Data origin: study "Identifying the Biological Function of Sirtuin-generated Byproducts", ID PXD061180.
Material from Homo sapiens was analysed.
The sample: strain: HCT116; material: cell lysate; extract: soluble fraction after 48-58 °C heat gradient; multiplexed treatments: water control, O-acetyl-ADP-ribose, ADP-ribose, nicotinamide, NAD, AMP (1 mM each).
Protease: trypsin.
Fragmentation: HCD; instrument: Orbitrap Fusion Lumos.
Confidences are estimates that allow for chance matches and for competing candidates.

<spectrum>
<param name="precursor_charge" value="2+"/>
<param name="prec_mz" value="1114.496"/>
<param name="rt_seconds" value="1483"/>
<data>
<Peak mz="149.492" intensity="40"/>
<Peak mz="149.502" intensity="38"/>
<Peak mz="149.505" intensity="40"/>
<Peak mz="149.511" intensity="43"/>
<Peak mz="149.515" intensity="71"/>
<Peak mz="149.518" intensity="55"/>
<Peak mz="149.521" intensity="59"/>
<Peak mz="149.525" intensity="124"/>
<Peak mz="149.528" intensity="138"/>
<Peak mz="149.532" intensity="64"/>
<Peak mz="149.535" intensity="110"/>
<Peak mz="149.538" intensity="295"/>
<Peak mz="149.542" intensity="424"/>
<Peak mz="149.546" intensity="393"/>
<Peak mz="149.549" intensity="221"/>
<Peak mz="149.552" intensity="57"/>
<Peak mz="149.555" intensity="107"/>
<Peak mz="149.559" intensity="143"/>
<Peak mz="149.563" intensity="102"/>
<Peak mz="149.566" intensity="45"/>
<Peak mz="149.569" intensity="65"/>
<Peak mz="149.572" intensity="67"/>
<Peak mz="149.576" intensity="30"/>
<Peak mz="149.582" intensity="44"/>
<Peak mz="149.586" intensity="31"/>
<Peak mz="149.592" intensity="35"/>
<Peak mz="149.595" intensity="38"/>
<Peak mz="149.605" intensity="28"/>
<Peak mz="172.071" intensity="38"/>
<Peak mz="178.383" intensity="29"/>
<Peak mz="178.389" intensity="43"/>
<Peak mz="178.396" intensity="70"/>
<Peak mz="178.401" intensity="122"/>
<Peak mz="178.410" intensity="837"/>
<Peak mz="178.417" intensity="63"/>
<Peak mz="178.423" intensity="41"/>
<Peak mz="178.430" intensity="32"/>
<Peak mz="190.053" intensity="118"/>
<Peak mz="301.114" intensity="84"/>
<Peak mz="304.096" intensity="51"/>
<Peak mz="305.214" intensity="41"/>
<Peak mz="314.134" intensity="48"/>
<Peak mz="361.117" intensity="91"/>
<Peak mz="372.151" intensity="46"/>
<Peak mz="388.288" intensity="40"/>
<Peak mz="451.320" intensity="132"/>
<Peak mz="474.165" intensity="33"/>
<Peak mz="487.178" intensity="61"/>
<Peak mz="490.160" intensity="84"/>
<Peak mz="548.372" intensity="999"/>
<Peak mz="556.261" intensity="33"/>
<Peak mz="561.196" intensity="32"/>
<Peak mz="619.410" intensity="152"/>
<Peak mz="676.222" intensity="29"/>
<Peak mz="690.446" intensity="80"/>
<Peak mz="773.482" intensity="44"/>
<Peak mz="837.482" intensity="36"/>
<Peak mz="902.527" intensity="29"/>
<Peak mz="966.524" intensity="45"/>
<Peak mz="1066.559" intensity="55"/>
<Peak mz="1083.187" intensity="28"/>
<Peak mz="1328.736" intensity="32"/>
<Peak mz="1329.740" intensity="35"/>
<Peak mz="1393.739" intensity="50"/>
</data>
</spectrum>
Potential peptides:
- (ac)-M(ox)NGEADC(cam)PTDLEM(ox)AAPK(tmtpro), probability 99%
Modifications: acetylation on the N-terminus, oxidation on M1, carbamidomethylation on C7, oxidation on M13 and a TMTpro tag on K17 | Elemental formula: C84[13C]7H147N21[15N]2O35S3 | Theoretical neutral mass: 2226.9768 Da | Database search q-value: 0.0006 | Protein's organism: Homo sapiens | Observed mass: 2226.977 Da | Order not fixed by the main ion series: C7-L11
Assigned peaks:
y1 451.320
y2 548.372
y3 619.410
y4 690.446
y5 837.482
y6 966.524
b1 190.053
b2 304.096
b3 361.117
b4 490.160
b5 561.196
b6 676.222
y5-64 773.482
y6-64 902.527
y10-64 1328.736
int(NGE) 301.114
int(PTD) 314.134
int(NGEA) 372.151
int(DC(cam)PT) 474.165
int(PTDLE) 556.261
whole tag 305.214
y10-64 isotope 1329.740